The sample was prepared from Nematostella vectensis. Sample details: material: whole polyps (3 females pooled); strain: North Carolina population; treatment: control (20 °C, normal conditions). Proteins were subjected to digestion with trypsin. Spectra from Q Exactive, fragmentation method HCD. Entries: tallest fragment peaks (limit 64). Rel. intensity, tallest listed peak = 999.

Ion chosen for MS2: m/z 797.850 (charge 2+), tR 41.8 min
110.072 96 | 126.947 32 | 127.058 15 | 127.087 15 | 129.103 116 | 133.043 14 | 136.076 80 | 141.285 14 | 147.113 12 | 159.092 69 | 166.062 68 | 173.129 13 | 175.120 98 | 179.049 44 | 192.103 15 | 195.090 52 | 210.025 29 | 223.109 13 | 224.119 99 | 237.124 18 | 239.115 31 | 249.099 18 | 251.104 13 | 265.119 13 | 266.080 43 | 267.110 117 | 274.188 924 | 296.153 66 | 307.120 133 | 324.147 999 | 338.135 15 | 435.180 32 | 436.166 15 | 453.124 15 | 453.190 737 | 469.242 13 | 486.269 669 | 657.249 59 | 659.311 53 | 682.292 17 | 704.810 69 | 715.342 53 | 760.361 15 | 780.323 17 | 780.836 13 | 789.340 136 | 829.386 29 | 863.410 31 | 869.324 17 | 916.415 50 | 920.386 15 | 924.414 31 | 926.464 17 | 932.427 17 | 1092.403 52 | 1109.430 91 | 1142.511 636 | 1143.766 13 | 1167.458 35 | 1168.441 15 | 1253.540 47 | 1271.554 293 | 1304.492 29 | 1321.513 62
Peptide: WHEPESNGGDPDVR, 99%
Calculated monoisotopic mass: 1593.6808 Da | Backbone bonds with an ion: 9 of 13 | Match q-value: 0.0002 | Protein match: Uncharacterized protein (NEMVEDRAFT_v1g241557, A7RYG4) | Position in protein: 626-639 | Taxon: Nematostella vectensis | Precursor neutral mass: 1593.685 Da
Fragment matches: 110.072 immonium H | 159.092 immonium W | 175.120 y1 | 239.115 internal HE-CO | 249.099 internal HE-H2O | 267.110 internal HE | 274.188 y2 | 296.153 a2 | 324.147 b2 | 435.180 b3-H2O | 453.190 b3 | 469.242 y4-NH3 | 486.269 y4 | 704.810 y13^2 | 715.342 y7 | 789.340 precursor-NH3^2 | 829.386 y8 | 916.415 y9 | 1092.403 b10-NH3 | 1109.430 b10 | 1142.511 y11 | 1253.540 y12-H2O | 1271.554 y12 | 1304.492 b12-NH3 | 1321.513 b12